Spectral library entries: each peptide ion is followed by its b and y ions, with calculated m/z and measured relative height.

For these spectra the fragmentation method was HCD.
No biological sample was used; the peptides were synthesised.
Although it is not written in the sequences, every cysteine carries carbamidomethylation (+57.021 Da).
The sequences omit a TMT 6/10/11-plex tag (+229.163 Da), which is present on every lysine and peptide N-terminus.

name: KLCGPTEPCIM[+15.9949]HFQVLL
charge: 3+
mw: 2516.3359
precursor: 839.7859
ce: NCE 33
#1 132.1019 | 10 y1
#2 245.1860 | 60 y2
#3 294.2177 | 40 b1²⁺
#4 344.2544 | 20 y3
#5 350.7597 | 50 b2²⁺
#6 430.7751 | 90 b3²⁺
#7 459.2858 | 110 b4²⁺
#8 507.8122 | 20 b5²⁺
#9 558.3360 | 160 b6²⁺
#10 587.4281 | 50 b1
#11 622.8573 | 1000 b7²⁺
#12 671.3837 | 90 b8²⁺
#13 700.5121 | 40 b2
#14 751.3990 | 700 b9²⁺
#15 756.4403 | 30 y6
#16 807.9410 | 460 b10²⁺
#17 860.5428 | 20 b3
#18 881.4587 | 470 b11²⁺
#19 917.5643 | 40 b4
#20 949.9882 | 50 b12²⁺
#21 1115.6647 | 20 b6
#22 1244.7073 | 110 b7

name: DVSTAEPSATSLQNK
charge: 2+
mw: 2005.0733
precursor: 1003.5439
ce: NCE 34
#1 345.1971 | 480 b1
#2 376.2757 | 280 y1
#3 444.2656 | 360 b2
#4 490.3187 | 300 y2
#5 531.2976 | 260 b3
#6 587.8351 | 40 y9²⁺
#7 618.3773 | 270 y3
#8 632.3453 | 280 b4
#9 703.3824 | 390 b5
#10 731.4613 | 100 y4
#11 818.4933 | 150 y5
#12 832.4250 | 1000 b6
#13 919.5410 | 130 y6
#14 929.4777 | 30 b7
#15 990.5781 | 70 y7
#16 1016.5098 | 60 b8
#17 1077.6101 | 50 y8
#18 1087.5469 | 50 b9
#19 1174.6630 | 590 y9
#20 1188.5946 | 30 b10
#21 1275.6266 | 20 b11
#22 1303.7056 | 80 y10
#23 1374.7427 | 60 y11
#24 1388.7107 | 20 b12
#25 1475.7903 | 30 y12
#26 1516.7693 | 20 b13
#27 1562.8224 | 50 y13
#28 1661.8907 | 10 y14

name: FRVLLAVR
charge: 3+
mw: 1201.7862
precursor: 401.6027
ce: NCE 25
#1 175.1190 | 880 y1
#2 267.1735 | 660 b2²⁺
#3 274.1874 | 110 y2
#4 316.7077 | 110 b3²⁺
#5 345.2245 | 550 y3
#6 373.2498 | 110 b4²⁺
#7 377.2386 | 50 b1
#8 429.7918 | 190 b5²⁺
#9 458.3085 | 730 y4
#10 465.3103 | 1000 b6²⁺
#11 514.8445 | 970 b7²⁺
#12 571.3926 | 340 y5
#13 670.4610 | 270 y6
#14 929.6134 | 190 b6

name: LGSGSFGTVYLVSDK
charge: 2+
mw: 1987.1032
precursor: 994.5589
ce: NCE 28
#1 343.2543 | 260 b1
#2 376.2757 | 1000 y1
#3 400.2757 | 80 b2
#4 487.3078 | 110 b3
#5 491.3027 | 100 y2
#6 544.3292 | 50 b4
#7 578.3347 | 410 y3
#8 631.3613 | 90 b5
#9 677.4031 | 210 y4
#10 778.4297 | 110 b6
#11 790.4872 | 140 y5
#12 835.4511 | 60 b7
#13 936.4988 | 130 b8
#14 953.5505 | 220 y6
#15 1035.5673 | 210 b9
#16 1052.6189 | 90 y7
#17 1153.6666 | 40 y8
#18 1198.6306 | 130 b10
#19 1210.6881 | 100 y9
#20 1311.7146 | 110 b11
#21 1357.7565 | 30 y10
#22 1410.7831 | 140 b12
#23 1497.8151 | 30 b13
#24 1501.8099 | 30 y12
#25 1612.8420 | 150 b14
#26 1645.8635 | 50 y14

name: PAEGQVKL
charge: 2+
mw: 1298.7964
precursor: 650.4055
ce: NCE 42
#1 132.1019 | 40 y1
#2 327.2230 | 80 b1
#3 398.2601 | 490 b2
#4 489.3598 | 740 y2
#5 527.3027 | 770 b3
#6 584.3242 | 340 b4
#7 584.8582 | 390 b7²⁺
#8 588.4282 | 470 y3
#9 712.3827 | 1000 b5
#10 716.4868 | 90 y4
#11 773.5082 | 540 y5
#12 811.4511 | 420 b6
#13 902.5508 | 280 y6
#14 973.5880 | 160 y7

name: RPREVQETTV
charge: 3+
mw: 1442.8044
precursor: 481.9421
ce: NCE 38
#1 118.0863 | 380 y1
#2 193.6393 | 30 b1²⁺
#3 219.1339 | 510 y2
#4 320.2162 | 150 b3²⁺
#5 384.7375 | 90 b4²⁺
#6 386.2713 | 90 b1
#7 434.2717 | 170 b5²⁺
#8 498.3010 | 360 b6²⁺
#9 562.8223 | 1000 b7²⁺
#10 613.3462 | 350 b8²⁺
#11 663.8700 | 150 b9²⁺

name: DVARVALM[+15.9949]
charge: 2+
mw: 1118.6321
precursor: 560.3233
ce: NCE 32
#1 166.0532 | 390 y1
#2 279.1373 | 260 y2
#3 336.2055 | 360 b4²⁺
#4 345.1971 | 420 b1
#5 385.7397 | 90 b5²⁺
#6 421.2583 | 480 b6²⁺
#7 444.2656 | 190 b2
#8 477.8003 | 1000 b7²⁺
#9 515.3027 | 280 b3
#10 676.3810 | 140 y6
#11 775.4495 | 240 y7
#12 841.5093 | 120 b6

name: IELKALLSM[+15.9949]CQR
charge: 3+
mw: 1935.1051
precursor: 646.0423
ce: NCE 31
#1 175.1190 | 337 y1
#2 303.1775 | 51 y2
#3 343.2543 | 286 b1
#4 463.2082 | 71 y3
#5 471.8231 | 408 b4²⁺
#6 472.2969 | 286 b2
#7 507.3416 | 439 b5²⁺
#8 563.8837 | 1000 b6²⁺
#9 620.4257 | 929 b7²⁺
#10 663.9417 | 479 b8²⁺
#11 676.3730 | 92 y9²⁺
#12 697.2756 | 173 y5
#13 732.9150 | 357 y10²⁺
#14 737.4594 | 316 b9²⁺
#15 797.4363 | 367 y11²⁺
#16 810.3597 | 214 y6
#17 817.4747 | 153 b10²⁺
#18 881.5040 | 286 b11²⁺
#19 923.4437 | 71 y7
#20 994.4808 | 122 y8

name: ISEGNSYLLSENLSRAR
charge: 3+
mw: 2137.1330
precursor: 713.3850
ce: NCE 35
#1 175.1190 | 488 y1
#2 201.6322 | 25 y3²⁺
#3 246.1561 | 112 y2
#4 301.6903 | 75 y5²⁺
#5 343.2543 | 312 b1
#6 358.7117 | 337 y6²⁺
#7 423.2330 | 50 y7²⁺
#8 430.2863 | 125 b2
#9 466.7491 | 100 y8²⁺
#10 489.2892 | 75 y4
#11 523.2911 | 137 y9²⁺
#12 559.3289 | 213 b3
#13 579.8331 | 88 y10²⁺
#14 602.3733 | 50 y5
#15 616.3503 | 175 b4
#16 661.3647 | 100 y11²⁺
#17 704.8808 | 88 y12²⁺
#18 716.4162 | 137 y6
#19 730.3933 | 387 b5
#20 790.4130 | 300 y14²⁺
#21 817.4253 | 1000 b6
#22 845.4588 | 100 y7
#23 854.9343 | 75 y15²⁺
#24 898.4503 | 675 y16²⁺
#25 932.4908 | 325 y8
#26 946.9994 | 275 b15²⁺
#27 980.4886 | 938 b7
#28 982.5179 | 450 b16²⁺
#29 1045.5748 | 213 y9
#30 1093.5728 | 450 b8
#31 1158.6589 | 62 y10
#32 1206.6567 | 100 b9

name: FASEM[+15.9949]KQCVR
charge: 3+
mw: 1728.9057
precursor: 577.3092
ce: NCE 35
#1 175.1190 | 1000 y1
#2 274.1874 | 128 y2
#3 377.2386 | 383 b1
#4 434.2180 | 64 y3
#5 448.2757 | 298 b2
#6 460.2709 | 255 y5²⁺
#7 533.7886 | 106 y6²⁺
#8 535.3077 | 277 b3
#9 562.2766 | 170 y4
#10 584.8254 | 192 b6²⁺
#11 641.8259 | 64 y8²⁺
#12 648.8547 | 170 b7²⁺
#13 664.3503 | 447 b4
#14 677.3444 | 192 y9²⁺
#15 728.8701 | 128 b8²⁺
#16 778.4043 | 106 b9²⁺
#17 1353.6816 | 149 y9

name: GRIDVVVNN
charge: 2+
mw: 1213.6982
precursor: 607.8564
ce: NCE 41
#1 133.0608 | 90 y1
#2 247.1037 | 60 y2
#3 336.2055 | 1000 b4²⁺
#4 385.7397 | 220 b5²⁺
#5 435.2740 | 230 b6²⁺
#6 443.2928 | 20 b2
#7 484.8082 | 100 b7²⁺
#8 541.8296 | 90 b8²⁺
#9 671.4038 | 250 b4
#10 770.4722 | 160 b5
#11 869.5406 | 150 b6
#12 928.5211 | 20 y8
#13 968.6090 | 40 b7
#14 1082.6520 | 20 b8